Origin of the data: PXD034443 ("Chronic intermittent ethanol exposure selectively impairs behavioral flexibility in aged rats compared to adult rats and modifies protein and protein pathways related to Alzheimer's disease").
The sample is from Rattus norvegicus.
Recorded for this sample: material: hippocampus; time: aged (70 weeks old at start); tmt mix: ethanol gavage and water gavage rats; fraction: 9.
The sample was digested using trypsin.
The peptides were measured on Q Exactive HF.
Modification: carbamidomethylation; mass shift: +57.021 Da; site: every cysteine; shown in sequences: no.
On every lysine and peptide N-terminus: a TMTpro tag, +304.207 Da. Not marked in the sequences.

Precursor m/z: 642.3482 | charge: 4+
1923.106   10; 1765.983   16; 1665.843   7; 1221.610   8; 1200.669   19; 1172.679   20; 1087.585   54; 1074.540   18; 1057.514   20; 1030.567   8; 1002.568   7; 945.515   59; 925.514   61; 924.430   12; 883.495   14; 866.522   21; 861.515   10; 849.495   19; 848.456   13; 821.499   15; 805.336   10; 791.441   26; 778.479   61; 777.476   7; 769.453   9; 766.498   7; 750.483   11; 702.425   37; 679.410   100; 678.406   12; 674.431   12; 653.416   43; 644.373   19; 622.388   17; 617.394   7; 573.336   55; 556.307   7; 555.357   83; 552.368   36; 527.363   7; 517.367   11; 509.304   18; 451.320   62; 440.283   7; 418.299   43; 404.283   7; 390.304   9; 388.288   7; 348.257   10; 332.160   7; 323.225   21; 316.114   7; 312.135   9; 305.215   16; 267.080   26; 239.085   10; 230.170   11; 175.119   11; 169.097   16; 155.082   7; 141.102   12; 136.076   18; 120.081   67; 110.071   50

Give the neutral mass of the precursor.
The value is 2565.364 Da, the product of (m/z − 1.00728) and 4.

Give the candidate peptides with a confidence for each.
1) GFLGVM[+15.9949]PAYSAAEDALTTK, firm

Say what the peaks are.
679.410: b(4); 120.081: immonium F; 451.320: y(1); 778.479: b(5); 925.514: b(6); 653.416: y(3); 552.368: y(2); 136.076: immonium Y; 509.304: b(2); 622.388: b(3); 305.215: cleaved tag; 750.483: a(5); 861.515: b(6)-CH4SO; 316.114: int AED; 766.498: y(4); 1665.843: b(14)-CH4SO; 332.160: int PAY

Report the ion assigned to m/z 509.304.
m/z 509.304, ion b(2), the first 2 residues (GF), charge 1+.

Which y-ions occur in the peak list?
y1, y2, y3 and y4.

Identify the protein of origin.
Ketimine reductase mu-crystallin (Crym, Q9QYU4), residues 57 to 75.